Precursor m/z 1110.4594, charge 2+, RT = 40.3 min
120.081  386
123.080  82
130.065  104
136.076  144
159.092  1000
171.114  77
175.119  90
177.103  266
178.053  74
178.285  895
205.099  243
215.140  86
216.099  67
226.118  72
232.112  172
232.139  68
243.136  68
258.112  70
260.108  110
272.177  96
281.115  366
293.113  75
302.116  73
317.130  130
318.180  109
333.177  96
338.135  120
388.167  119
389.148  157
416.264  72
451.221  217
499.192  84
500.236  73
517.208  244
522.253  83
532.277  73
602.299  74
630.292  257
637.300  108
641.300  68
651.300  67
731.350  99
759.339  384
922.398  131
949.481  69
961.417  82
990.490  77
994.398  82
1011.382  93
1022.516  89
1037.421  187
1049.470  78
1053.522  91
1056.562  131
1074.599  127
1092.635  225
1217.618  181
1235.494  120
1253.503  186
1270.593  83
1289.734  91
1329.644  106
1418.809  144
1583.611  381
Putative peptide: C(cam)VGAELEYDSEQSDWLGFD
Posterior probability: 0.99
PTMs: carbamidomethylation on C1 | Elemental formula: C96H134N22O37S | Calculated mass: 2218.9001 Da | Error: +1.9 ppm | Explained intensity: 61% | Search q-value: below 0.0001 | Taxon: Mus musculus
What each peak is: 159.09 immonium W, 120.08 immonium F, 759.34 b7+, 1583.61 b14+, 281.12 y2+, 177.10 int(GF-CO), 630.29 b6+, 517.21 b5+, 205.10 int(GF), 451.22 y4+, 1037.42 b9+, 1253.50 b11+, 232.11 a2+, 389.15 int(SDW), 136.08 immonium Y, 922.40 b8+, 317.13 b3+, 1235.49 b11-H2O+, 338.14 y3+, 388.17 b4+, 260.11 b2+, 318.18 int(LGF), 637.30 y5+, 215.14 int(EL-CO), 499.19 b5-H2O+, 171.11 int(LG), 293.11 int(EY), 602.30 a6+, 302.12 int(DW), 243.14 int(EL), 216.10 int(QS)

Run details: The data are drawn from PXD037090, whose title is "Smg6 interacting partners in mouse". The material is from Mus musculus. Sample conditions: material: chromatoid body from testis; genotype: control (Smg6 floxed, Ngn3-Cre negative); extract: DDX4 immunoprecipitation (chromatoid body isolation). Digestion enzyme: trypsin. Fragmentation: HCD; instrument: LTQ Orbitrap Elite.